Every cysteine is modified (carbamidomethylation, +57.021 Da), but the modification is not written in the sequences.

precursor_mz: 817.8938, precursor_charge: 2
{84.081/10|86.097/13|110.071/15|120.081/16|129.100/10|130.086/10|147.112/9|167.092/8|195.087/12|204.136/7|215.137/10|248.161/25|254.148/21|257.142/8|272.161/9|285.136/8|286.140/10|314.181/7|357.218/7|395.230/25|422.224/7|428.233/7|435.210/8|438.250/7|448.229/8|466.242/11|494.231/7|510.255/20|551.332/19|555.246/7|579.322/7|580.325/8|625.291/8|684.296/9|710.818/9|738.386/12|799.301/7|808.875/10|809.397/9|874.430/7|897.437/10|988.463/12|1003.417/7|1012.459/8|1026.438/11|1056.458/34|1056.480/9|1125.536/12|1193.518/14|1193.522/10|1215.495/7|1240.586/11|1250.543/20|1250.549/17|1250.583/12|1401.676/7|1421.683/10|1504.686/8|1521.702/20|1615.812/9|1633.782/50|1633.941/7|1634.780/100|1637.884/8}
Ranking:
1. ITGLGHGTCIDDFTK, 99%
Calculated mass: 1633.7770 Da | Intensity explained: 58% | Precursor neutral mass: 1633.773 Da
Fragment annotation:
147.112 y_1
248.161 y_2
395.230 y_3
510.255 y_4
625.291 y_5
1056.458 y_9
1193.522 y_10
1250.549 y_11
710.818 y_13++
1521.702 y_14
215.137 b_2
272.161 b_3
579.322 b_6
897.437 b_9
1125.536 b_11
1240.586 b_12
130.086 y_1-NH3
1504.686 y_14-NH3
254.148 b_3-H2O
551.332 a_6
808.875 precursor-H2O++
809.397 precursor-NH3++
1634.780 precursor
167.092 internal GH-CO
195.087 internal GH
84.081 Imm-K-NH3
86.097 Imm-L/I
110.071 Imm-H
120.081 Imm-F

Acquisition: Sample origin: Schistosoma haematobium. Sample details: run type: fraction series; strain: Egyptian strain; extract: OFFGEL fraction, trypsin digest; fraction: 9. Cleavage enzyme: trypsin. Instrument | TripleTOF 5600.